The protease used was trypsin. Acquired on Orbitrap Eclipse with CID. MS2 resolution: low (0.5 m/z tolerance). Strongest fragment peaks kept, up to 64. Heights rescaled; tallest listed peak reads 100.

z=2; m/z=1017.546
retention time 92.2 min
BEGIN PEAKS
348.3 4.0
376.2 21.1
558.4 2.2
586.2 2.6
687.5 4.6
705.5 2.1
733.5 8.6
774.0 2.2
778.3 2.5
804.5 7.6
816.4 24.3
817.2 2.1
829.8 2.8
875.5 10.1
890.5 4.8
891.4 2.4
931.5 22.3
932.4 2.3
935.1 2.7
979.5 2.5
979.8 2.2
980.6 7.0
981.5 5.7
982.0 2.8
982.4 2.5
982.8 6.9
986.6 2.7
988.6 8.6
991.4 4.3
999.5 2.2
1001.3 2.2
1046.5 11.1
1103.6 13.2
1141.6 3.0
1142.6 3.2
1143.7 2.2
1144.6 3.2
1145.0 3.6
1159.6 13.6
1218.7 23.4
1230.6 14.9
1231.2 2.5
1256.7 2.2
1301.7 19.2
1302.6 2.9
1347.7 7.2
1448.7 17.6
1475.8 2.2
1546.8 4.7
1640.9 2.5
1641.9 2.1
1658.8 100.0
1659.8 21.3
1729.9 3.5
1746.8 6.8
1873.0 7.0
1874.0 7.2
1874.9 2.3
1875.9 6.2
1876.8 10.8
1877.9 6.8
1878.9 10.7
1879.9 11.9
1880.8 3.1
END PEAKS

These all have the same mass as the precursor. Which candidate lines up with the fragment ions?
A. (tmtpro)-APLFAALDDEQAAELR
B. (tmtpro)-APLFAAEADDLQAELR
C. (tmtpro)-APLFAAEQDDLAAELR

Option A, (tmtpro)-APLFAALDDEQAAELR. Matching b and y ions: 22 for A, 13 for B and 14 for C.

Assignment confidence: firm, 99%
Marked peaks: 1658.8 y15, 816.4 y7, 1218.7 b9, 931.5 y8, 1659.8 y15 iso1, 376.2 b1, 1301.7 y12, 1448.7 y13, 1230.6 y11, 1159.6 y10, 1103.6 b8, 1046.5 y9, 875.5 b6, 733.5 b4, 988.6 b7, 804.5 b5, 1347.7 b10, 1746.8 b14, 1546.8 b12, 687.5 y6, 348.3 a1, 1729.9 b14-NH3, 1142.6 y10-NH3, 1141.6 y10-H2O, 1302.6 y12 iso1, 1640.9 y15-H2O, 932.4 y8 iso1, 1475.8 b11, 558.4 a3, 1143.7 y10-NH3 iso1, 705.5 a4